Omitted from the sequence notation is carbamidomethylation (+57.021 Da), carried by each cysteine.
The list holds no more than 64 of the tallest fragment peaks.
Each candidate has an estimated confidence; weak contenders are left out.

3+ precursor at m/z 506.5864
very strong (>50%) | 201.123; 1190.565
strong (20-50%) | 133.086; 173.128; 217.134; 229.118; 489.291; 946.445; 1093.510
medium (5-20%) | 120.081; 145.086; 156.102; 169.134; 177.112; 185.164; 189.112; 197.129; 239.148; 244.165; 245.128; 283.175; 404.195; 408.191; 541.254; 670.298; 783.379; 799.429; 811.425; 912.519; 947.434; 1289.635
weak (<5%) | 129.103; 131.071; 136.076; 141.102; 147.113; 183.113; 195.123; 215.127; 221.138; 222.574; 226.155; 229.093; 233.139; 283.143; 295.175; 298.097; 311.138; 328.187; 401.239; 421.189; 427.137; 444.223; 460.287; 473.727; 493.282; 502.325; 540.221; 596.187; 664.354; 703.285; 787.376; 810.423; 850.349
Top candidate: DIVPFYLEHCPK
Match probability: 99%
Modifications: only the fixed ones
Monoisotopic mass: 1516.7384 Da
Error: -0.7 ppm
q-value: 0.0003
Measured neutral mass: 1516.737 Da
Peak annotations:
a2 201.123
y9 1190.565
b2 229.118
y8 1093.510
int. PF-CO 217.134
y7 946.445
y10 1289.635
int. PF 245.128
y6 783.379
int. PFY 408.191
F immonium 120.081
y2 244.165
y5 670.298
y3 404.195
y4 541.254
int. VP 197.129
int. VP-CO 169.134
y7(2+) 473.727
Y immonium 136.076
int. HC 298.097
y1 147.113
int. FY-CO 283.143
y1-H2O 129.103
b3 328.187
int. PFYLEH 787.376
y2-H2O 226.155
int. LEHC 540.221
int. FY 311.138
int. EHC 427.137

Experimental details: Organism of origin: Arabidopsis thaliana. The sample: strain: Col-0; material: root; treatment: biotin 150 µM, 1 h; extract: streptavidin pull-down of biotinylated proteins. Proteolytic enzyme: trypsin. These spectra were measured on Q Exactive HF. Fragments with a clear isotope pattern were recalculated as singly charged ions.